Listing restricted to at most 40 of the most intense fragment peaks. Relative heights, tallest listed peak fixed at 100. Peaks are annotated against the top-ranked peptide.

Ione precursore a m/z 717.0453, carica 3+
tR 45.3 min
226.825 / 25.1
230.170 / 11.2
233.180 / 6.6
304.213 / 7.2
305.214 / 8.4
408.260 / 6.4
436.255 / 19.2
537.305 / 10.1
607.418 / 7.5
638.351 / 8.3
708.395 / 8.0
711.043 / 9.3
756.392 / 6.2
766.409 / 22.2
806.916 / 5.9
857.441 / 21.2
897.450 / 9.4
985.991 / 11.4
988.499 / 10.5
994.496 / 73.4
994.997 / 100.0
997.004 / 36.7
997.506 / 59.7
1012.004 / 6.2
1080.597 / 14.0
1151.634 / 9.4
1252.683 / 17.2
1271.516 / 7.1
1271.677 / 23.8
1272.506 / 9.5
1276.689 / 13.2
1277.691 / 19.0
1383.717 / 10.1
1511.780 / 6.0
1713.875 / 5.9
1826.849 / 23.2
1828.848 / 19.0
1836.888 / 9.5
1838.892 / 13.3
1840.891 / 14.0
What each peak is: y2 +K[TMTpro]R = 607.418 | y2 2+ = 304.213 | y7 = 1080.597 | y8 +A = 1151.634 | y9 +T = 1252.683 | y10 +M = 1383.717 | y11 +Q = 1511.780 | y11 2+ = 756.392 | y12 2+ +T = 806.916 | y13 +T = 1713.875 | y13 2+ = 857.441 | b1 +[TMTpro]-M = 436.255 | b2 +T = 537.305 | b3 +T = 638.351 | b4 +Q = 766.409 | b5 +M = 897.450 | a1 = 408.260 | parent-H2O 3+ = 711.043 | tag ion = 305.214
Leading candidate: [TMTpro]-MTTQMTASGAEEK[TMTpro]R
P(correct): 0.99
Formula: C76[13C]14H155N21[15N]4O30S2
Precursor mass error: -1.1 ppm
Bond coverage: 8 of 13
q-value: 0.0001
Protein: Hypothetical zinc metalloprotease (Bd3787, Q6MGY2)
Residues: 390-403
Species: Bdellovibrio bacteriovorus

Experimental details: The biological source of the sample is Bdellovibrio bacteriovorus HD100. The sample: strain: HD100 and K-12 MG1655; material: cell pellet; genotype: wild type; medium: Ca/HEPES buffer. Protein cleavage by trypsin. Recorded on Orbitrap Fusion Lumos.